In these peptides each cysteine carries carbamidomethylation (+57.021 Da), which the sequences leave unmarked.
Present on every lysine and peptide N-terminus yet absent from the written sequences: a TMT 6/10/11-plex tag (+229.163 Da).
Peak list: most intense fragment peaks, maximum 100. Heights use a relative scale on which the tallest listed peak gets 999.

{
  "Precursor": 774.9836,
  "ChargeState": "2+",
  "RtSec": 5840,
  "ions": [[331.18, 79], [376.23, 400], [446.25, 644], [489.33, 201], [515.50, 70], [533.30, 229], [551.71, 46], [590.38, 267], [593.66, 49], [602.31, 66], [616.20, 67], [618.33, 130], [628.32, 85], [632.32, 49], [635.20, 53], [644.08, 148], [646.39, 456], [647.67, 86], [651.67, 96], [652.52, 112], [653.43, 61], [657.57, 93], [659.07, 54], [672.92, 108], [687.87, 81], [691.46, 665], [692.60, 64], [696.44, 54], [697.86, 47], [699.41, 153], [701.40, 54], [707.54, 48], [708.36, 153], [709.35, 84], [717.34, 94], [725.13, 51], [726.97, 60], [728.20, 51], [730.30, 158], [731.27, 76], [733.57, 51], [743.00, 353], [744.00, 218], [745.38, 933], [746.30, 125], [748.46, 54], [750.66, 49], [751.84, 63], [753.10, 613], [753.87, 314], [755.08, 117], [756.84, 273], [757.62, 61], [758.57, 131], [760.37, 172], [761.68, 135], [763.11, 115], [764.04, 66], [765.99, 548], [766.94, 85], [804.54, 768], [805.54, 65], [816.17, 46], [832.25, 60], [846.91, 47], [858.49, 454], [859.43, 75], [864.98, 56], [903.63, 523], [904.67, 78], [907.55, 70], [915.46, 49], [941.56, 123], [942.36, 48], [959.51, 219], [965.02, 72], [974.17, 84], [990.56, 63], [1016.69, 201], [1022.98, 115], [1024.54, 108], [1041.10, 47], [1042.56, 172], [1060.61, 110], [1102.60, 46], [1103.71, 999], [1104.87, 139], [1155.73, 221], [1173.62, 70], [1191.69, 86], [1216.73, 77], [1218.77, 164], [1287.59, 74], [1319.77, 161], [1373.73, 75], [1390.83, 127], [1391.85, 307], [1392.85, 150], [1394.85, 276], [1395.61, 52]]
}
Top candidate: TDSLVLTTLK (99%)
Modifications: only the fixed ones; Chemical formula: C64[13C]8H127N13[15N]2O21; Precursor mass error: -0.9 ppm; Explained intensity: 55%; Bond coverage: 9 of 9; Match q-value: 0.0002; Protein match: Sterol regulatory element-binding protein 2 (SREBF2, Q12772); Stretches of unproven order: none
Peak labels:
376.23 → y1
489.33 → y2
590.38 → y3
691.46 → y4
804.54 → y5
903.63 → y6
1016.69 → y7
1103.71 → y8
1218.77 → y9
331.18 → b1
446.25 → b2
533.30 → b3
646.39 → b4
745.38 → b5
858.49 → b6
959.51 → b7
1060.61 → b8
1173.62 → b9
628.32 → b4-H2O
941.56 → b7-H2O
1042.56 → b8-H2O
1155.73 → b9-H2O
618.33 → a4
765.99 → p-H2O++
692.60 → y4 13C
746.30 → b5 13C
805.54 → y5 13C
859.43 → b6 13C
904.67 → y6 13C
1104.87 → y8 13C

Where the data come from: Sample from Homo sapiens. Sample conditions: fraction: 17. The digestion used trypsin. Measured on Orbitrap Fusion Lumos (CID). Expect fragment mass errors of up to 0.5 m/z.